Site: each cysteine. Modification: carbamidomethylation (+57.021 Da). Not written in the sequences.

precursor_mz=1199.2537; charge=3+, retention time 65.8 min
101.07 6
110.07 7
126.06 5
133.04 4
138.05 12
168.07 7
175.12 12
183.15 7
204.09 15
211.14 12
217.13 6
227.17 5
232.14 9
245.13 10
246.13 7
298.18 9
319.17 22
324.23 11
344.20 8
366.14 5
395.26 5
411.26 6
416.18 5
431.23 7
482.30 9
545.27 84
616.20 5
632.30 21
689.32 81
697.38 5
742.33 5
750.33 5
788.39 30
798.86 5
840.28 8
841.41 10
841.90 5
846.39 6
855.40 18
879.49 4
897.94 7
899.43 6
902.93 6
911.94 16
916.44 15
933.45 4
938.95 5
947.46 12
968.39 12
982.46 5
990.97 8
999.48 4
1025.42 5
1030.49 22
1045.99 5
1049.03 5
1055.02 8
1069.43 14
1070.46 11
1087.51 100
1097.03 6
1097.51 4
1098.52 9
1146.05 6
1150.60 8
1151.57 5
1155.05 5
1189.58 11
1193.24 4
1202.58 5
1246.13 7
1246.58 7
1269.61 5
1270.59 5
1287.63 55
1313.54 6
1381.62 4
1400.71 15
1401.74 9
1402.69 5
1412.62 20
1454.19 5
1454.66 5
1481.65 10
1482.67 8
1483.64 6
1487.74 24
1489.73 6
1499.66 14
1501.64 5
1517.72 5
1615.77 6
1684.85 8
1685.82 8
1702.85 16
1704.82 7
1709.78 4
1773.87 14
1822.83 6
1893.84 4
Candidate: [-17.0265]-QQCDTSHKTPFVSPLLASQSLSIGNQVGSPESGR (99%)
Monoisotopic mass: 3594.7373 Da; Intensity explained: 80%; Source protein: Acrosin-binding protein (ACRBP, Q8NEB7); Location: 394-427; Protein's organism: Homo sapiens; Precursor neutral mass: 3594.739 Da; Stretches of unproven order: Q1-T5, S6-H7, P10-F11, S22-I23, P30-E31
Labelled peaks:
- y11, 1087.51
- y5, 545.27
- y7, 689.32
- y13, 1287.63
- y8, 788.39
- y15, 1487.74
- y10, 1030.49
- y3, 319.17
- y6, 632.30
- b12, 1412.62
- b15 2+, 855.40
- y17, 1702.85
- b16 2+, 911.94
- y9, 916.44
- y14, 1400.71
- y18, 1773.87
- b9, 1069.43
- b13, 1499.66
- b17 2+, 947.46
- b8, 968.39
- y1, 175.12
- PL internal, 211.14
- b22-H2O 2+, 1189.58
- PLL internal, 324.23
- PF internal, 245.13
- b13-H2O, 1481.65
- b20 2+, 1098.52
- y2, 232.14
- SPL internal, 298.18
- PLLAS internal, 482.30
- y17-NH3, 1685.82
- b18 2+, 990.97
- b19 2+, 1055.02
- b7, 840.28
- PFV internal, 344.20
- PL-CO internal, 183.15
- imm H, 110.07
- b23-H2O 2+, 1246.13
- PFVS internal, 431.23
- SPLL internal, 411.26
- b16-H2O 2+, 902.93
- b21-H2O 2+, 1146.05
- imm Q, 101.07
- y16, 1615.77
- b15-H2O 2+, 846.39
- PF-CO internal, 217.13
- b11, 1313.54
- y9-NH3, 899.43
- b21 2+, 1155.05
- PLLA internal, 395.26
- b17-NH3 2+, 938.95
- b5, 616.20
- b27 2+, 1454.19
- LL internal, 227.17
- y13-NH3, 1270.59
- b19-H2O 2+, 1045.99
- y13-H2O, 1269.61
- b29-NH3 2+, 1517.72
- b13 2+, 750.33
- b18-NH3 2+, 982.46
- b14 2+, 798.86
- imm C(cam), 133.04
- b15, 1709.78
- precursor-H2O 3+, 1193.24

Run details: This one is from Homo sapiens. Sample conditions: material: ejaculated spermatozoa. The protein sample was treated with trypsin for digestion. Peptides were fragmented with HCD.